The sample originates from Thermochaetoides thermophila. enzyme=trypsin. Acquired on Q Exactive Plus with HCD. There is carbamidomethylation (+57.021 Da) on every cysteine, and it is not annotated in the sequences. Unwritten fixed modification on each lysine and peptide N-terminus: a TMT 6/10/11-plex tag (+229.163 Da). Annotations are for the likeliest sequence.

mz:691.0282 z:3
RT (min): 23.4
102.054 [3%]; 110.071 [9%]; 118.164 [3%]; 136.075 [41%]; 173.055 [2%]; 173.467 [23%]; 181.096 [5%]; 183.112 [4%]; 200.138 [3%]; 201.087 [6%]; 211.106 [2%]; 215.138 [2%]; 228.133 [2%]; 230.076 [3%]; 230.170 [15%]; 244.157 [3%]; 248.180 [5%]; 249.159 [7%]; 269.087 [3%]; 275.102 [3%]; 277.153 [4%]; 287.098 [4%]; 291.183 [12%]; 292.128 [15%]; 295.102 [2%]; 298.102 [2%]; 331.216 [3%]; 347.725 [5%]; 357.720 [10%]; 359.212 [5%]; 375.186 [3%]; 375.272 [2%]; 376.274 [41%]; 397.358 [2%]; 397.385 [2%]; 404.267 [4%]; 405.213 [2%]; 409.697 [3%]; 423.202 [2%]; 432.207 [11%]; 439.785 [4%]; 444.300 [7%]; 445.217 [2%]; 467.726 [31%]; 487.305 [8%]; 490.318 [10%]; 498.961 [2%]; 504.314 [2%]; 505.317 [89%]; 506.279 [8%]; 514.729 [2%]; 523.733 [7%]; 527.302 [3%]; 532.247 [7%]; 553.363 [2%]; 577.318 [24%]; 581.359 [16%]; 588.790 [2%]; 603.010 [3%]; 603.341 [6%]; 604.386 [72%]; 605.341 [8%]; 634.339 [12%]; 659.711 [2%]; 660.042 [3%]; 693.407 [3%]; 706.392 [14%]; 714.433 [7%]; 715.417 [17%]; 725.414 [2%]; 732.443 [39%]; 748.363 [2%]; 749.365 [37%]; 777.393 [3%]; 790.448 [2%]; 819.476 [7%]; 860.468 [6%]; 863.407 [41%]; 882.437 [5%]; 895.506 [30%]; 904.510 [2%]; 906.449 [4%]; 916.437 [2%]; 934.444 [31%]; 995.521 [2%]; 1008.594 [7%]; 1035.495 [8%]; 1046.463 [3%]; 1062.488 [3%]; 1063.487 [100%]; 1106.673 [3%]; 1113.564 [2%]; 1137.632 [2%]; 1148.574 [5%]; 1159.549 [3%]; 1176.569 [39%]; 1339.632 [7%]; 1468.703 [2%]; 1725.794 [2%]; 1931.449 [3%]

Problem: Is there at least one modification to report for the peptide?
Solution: Modifications to report: none.

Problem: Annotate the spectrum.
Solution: 376.274 [y1 +K], 505.317 [y2 +E], 604.386 [y3 +V], 732.443 [y4 +Q], 895.506 [y5 +Y], 1008.594 [y6 +L], 1137.632 [y7 +E], 359.212 [b1 +E], 506.279 [b2 +F], 577.318 [b3 +A], 634.339 [b4 +G], 749.365 [b5 +D], 863.407 [b6 +N], 934.444 [b7 +A], 1063.487 [b8 +E], 1176.569 [b9 +L], 1339.632 [b10 +Y], 487.305 [y2-H2O], 244.157 [y2-H2O++], 714.433 [y4-H2O], 715.417 [y4-NH3], 357.720 [y4-H2O++], 916.437 [b7-H2O], 1046.463 [b8-NH3], 1159.549 [b9-NH3], 331.216 [a1], 906.449 [a7], 1035.495 [a8], 1148.574 [a9], 173.055 [internal-GD], 200.138 [internal-QV-CO], 201.087 [internal-AE], 228.133 [internal-QV], 230.076 [internal-DN], 249.159 [internal-LY-CO], 277.153 [internal-LY], 287.098 [internal-GDN], 292.128 [internal-YQ], 405.213 [internal-LYQ], 102.054 [imm E], 136.075 [imm Y], 230.170 [cleaved tag]

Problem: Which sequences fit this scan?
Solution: EFAGDNAELYQVEK - 99%